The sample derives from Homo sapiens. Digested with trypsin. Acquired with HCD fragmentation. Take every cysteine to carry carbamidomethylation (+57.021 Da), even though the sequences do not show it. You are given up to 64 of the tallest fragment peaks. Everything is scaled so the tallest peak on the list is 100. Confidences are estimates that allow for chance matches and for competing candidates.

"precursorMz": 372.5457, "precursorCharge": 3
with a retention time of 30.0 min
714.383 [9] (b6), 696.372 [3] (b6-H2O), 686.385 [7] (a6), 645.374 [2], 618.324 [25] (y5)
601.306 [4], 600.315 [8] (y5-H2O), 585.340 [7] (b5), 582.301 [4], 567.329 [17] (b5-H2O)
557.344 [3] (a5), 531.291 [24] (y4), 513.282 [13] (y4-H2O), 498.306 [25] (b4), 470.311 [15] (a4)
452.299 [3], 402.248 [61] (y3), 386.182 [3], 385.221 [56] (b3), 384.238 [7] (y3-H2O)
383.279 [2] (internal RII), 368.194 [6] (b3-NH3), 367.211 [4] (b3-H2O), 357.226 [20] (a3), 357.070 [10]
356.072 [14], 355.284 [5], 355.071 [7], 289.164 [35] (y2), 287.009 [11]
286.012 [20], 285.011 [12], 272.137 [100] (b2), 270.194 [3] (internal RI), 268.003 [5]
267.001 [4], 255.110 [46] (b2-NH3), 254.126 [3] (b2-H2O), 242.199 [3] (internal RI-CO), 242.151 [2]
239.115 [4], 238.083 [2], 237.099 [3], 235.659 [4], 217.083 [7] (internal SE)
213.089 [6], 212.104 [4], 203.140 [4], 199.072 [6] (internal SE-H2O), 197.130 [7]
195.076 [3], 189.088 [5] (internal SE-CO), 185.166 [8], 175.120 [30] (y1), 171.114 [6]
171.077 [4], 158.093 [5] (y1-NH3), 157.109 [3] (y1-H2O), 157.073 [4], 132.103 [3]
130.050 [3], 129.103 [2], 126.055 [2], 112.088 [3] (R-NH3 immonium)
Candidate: DRIISEINR
P(correct): 0.99
PTMs: none | Mass error: +5.2 ppm | Explained intensity: 77% | Protein: EMILIN-1 (EMILIN1, Q9Y6C2) | Position in protein: 683-691 | Stretches of unproven order: D1-R2